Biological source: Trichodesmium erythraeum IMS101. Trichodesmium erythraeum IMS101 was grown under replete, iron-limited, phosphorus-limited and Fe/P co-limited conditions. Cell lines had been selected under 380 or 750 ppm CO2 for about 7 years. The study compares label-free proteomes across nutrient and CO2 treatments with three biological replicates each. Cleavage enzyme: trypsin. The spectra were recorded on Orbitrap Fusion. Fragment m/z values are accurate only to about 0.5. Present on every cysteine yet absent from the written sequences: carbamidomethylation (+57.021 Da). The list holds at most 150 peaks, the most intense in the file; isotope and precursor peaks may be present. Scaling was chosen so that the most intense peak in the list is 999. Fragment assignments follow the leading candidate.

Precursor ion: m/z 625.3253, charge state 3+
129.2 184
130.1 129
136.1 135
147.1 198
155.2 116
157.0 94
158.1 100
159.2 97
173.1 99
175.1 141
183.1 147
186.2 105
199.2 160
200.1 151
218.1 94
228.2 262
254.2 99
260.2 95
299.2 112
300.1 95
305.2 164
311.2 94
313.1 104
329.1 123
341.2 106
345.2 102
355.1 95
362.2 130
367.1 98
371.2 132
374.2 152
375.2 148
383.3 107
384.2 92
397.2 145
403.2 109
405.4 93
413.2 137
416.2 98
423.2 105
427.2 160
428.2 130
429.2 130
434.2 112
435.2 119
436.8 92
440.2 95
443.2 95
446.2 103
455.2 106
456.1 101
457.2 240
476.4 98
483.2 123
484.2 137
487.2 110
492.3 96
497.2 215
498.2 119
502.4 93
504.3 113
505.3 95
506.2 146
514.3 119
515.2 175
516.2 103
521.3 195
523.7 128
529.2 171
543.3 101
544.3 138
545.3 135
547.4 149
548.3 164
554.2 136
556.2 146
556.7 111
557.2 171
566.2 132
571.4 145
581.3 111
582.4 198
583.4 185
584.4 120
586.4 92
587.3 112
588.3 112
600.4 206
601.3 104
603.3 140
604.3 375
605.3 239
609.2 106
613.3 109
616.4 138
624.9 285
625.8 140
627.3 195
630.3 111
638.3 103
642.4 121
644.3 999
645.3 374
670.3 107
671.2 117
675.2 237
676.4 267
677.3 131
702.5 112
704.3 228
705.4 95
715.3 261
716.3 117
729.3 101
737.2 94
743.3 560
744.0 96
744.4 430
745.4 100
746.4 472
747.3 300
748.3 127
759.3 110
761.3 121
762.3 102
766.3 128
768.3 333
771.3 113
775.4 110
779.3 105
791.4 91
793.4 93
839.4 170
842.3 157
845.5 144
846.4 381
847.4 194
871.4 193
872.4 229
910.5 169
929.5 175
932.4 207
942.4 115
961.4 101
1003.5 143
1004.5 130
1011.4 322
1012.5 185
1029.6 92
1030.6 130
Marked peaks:
y1	147.1
y2	218.1
y3	305.2
b3	329.1
y9²⁺	423.2
y4	434.2
b5-H2O	497.2
y11²⁺	502.4
b5 or b10²⁺	515.2
y5	547.4
b12²⁺	600.4
y6	604.3
b6	644.3
b6 iso1	645.3
y7	675.2
b7	743.3
y8	746.4
y9	845.5
b8	871.4
y10	932.4
b9	942.4
y11	1003.5
b10-H2O	1011.4
b10-H2O iso1	1012.5
Candidate peptides:
  RGDVSEVQASVAAGIESAK 0.99
Mods: none
Monoisotopic mass: 1872.9541 Da
Error: -0.0 ppm
Explained intensity: 26%
Cleavages seen: 14 of 18
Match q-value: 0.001
Protein match: Carboxysome shell protein CcmK (ccmK, Q10XY0)
Protein's organism: Trichodesmium erythraeum
Measured neutral mass: 1872.954 Da
Residues whose order the peaks leave open: R1-D3, V4-E6